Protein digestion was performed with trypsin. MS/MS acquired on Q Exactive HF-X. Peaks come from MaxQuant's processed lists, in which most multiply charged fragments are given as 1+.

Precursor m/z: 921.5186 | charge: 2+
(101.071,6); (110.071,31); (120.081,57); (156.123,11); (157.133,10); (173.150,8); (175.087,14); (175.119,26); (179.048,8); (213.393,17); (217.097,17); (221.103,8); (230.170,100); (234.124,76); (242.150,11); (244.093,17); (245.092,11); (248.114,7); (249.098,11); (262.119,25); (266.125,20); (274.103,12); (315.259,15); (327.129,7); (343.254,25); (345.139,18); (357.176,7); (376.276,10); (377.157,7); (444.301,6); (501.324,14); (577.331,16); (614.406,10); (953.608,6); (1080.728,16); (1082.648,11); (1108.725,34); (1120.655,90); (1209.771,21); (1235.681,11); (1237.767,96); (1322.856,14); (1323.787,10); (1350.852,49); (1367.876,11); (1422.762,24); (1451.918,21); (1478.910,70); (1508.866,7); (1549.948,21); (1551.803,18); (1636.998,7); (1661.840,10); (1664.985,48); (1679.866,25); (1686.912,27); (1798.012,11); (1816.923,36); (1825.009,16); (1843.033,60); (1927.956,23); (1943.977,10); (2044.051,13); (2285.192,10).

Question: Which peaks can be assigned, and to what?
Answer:
* 179.048 = y1
* 343.254 = b1
* 444.301 = b2
* 501.324 = b3
* 614.406 = b4
* 1108.725 = b6
* 1237.767 = b7
* 1350.852 = b8
* 1478.910 = b9
* 1549.948 = b10
* 315.259 = a1
* 1080.728 = a6
* 1209.771 = a7
* 1322.856 = a8
* 101.071 = imm Q
* 110.071 = imm H
* 230.170 = whole tag

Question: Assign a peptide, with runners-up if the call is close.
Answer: [TMT6plex]-LTGIK[TMT6plex]HELQANC[Carbamidomethyl] (near certain)

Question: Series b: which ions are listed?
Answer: b1, b2, b3, b4, b6, b7, b8, b9 and b10.

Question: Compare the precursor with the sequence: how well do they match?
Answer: Calculated m/z 921.5190 implies an error of -0.5 ppm.

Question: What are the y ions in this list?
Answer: y1.

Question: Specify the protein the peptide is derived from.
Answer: Cofilin-1 (CFL1, P23528), residues 128 to 139.